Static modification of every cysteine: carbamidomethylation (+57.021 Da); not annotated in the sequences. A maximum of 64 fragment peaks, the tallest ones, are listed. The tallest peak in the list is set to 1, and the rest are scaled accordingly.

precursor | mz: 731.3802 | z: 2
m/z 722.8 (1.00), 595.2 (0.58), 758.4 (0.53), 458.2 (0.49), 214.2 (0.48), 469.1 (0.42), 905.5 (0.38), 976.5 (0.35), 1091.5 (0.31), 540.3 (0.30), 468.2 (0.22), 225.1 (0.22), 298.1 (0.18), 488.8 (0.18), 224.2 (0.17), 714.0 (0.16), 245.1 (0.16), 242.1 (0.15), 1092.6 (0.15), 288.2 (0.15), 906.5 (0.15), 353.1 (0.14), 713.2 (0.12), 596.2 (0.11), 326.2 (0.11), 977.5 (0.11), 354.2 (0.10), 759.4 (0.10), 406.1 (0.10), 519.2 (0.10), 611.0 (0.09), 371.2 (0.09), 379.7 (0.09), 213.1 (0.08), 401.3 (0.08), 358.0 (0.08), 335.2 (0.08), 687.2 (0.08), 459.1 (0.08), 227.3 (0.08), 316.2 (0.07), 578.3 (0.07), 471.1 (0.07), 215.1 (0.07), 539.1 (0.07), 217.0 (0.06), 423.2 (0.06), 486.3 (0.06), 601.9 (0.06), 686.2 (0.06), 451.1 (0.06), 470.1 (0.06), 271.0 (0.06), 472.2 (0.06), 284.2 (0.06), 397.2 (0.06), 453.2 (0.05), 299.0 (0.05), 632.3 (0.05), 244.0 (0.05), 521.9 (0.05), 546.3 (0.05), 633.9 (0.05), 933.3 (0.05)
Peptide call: QLEDAFYHGLLR
Chance of being right: 0.99
Also possible: none close
Molecular formula: C67H100N18O19 | Monoisotopic mass: 1460.7412 Da | Error: +3.2 ppm | Intensity explained: 67% | Backbone bonds with an ion: 9 of 11 | Residues the ladder does not order: Q1-L2, L11-R12
Annotated peaks: y5 (595.2); y6 (758.4); y4 (458.2); a2 (214.2); b4-NH3 (469.1); y7 (905.5); y8 (976.5); y9 (1091.5); b5-NH3 (540.3); b4-H2O (468.2); b2-NH3 (225.1); y8²⁺ (488.8); b2-H2O (224.2); b2 (242.1); y9+i (1092.6); y2 (288.2); y7+i (906.5); b3-H2O (353.1); y5+i (596.2); y8+i (977.5); y6+i (759.4); y10²⁺ (611.0); b3 (371.2); y6²⁺ (379.7); y3 (401.3); b6-NH3 (687.2); y4+i (459.1); y5-NH3 (578.3); b5-H2O (539.1); b4 (486.3); b6-H2O (686.2); b4-NH3+i (470.1); y2-NH3 (271.0); y7²⁺ (453.2); y9²⁺ (546.3)

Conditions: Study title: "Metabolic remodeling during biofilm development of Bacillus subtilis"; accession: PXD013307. Sampled organism(s): Bacillus subtilis subsp. subtilis NCIB 3610 = ATCC 6051 = DSM 10. The sample: strain: NCIB 3610; material: pellicle biofilm cells; time: 32 h. The proteins had been digested by trypsin. The experiment used HCD for fragmentation. Fragment tolerance: 0.5 m/z.